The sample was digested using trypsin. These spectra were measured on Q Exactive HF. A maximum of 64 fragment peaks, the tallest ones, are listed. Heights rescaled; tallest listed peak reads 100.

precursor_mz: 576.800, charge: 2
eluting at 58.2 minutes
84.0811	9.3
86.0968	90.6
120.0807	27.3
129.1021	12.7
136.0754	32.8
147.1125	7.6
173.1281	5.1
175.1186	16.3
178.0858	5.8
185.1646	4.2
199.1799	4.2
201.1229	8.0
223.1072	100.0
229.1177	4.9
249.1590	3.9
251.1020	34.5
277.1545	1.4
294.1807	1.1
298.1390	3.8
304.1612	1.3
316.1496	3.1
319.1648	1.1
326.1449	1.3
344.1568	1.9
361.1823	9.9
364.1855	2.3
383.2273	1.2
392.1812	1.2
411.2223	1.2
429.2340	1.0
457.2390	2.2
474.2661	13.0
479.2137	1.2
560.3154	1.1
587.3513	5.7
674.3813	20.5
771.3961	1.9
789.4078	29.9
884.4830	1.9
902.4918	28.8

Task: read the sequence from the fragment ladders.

Precursor m/z = 576.800, charge = 2+, neutral mass = 1151.585 Da.

From the C-terminus, the y series, with water plus one proton (19.018) as its origin:
y1 175.1186: +156.1008 = R
y2 304.1612: +129.0426 = E
y3 361.1823: +57.0211 = G
y4 474.2661: +113.0838 = L/I
y5 587.3513: +113.0852 = L/I
y6 674.3813: +87.0300 = S
y7 789.4078: +115.0265 = D
y8 902.4918: +113.0840 = L/I
MH+ minus the last y ion: 250.10 = a gap consistent with S + Y

b ladder as read from the N-terminus, with a proton (1.007) as the base:
b2 251.1020: +250.0947 = a gap consistent with S + Y
b3 364.1855: +113.0835 = L/I
b4 479.2137: +115.0282 = D

Partial sequence: [250.0947]LDSLLGER. L = Leu or Ile.

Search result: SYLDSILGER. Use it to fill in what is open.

250.0947 = SY (calculated 250.095)
Calculated mass 1151.582 Da; observed 1151.585 Da.

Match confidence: 0.99
Ions assigned: y1+ 175.1186, y2+ 304.1612, y3+ 361.1823, y4+ 474.2661, y5+ 587.3513, y5++ 294.1807, y6+ 674.3813, y7+ 789.4078, y8+ 902.4918, b2+ 251.1020, b3+ 364.1855, b4+ 479.2137, y3-NH3+ 344.1568, y4-NH3+ 457.2390, y7-H2O+ 771.3961, y8-H2O+ 884.4830, a2+ 223.1072, int(SI-CO) 173.1281, int(SI) 201.1229, int(LD) 229.1177, int(YL-CO) 249.1590, int(YL) 277.1545, int(LDS-H2O) 298.1390, int(LDS) 316.1496, int(YLD) 392.1812, int(LDSI) 429.2340, immonium L/I 86.0968, immonium Y 136.0754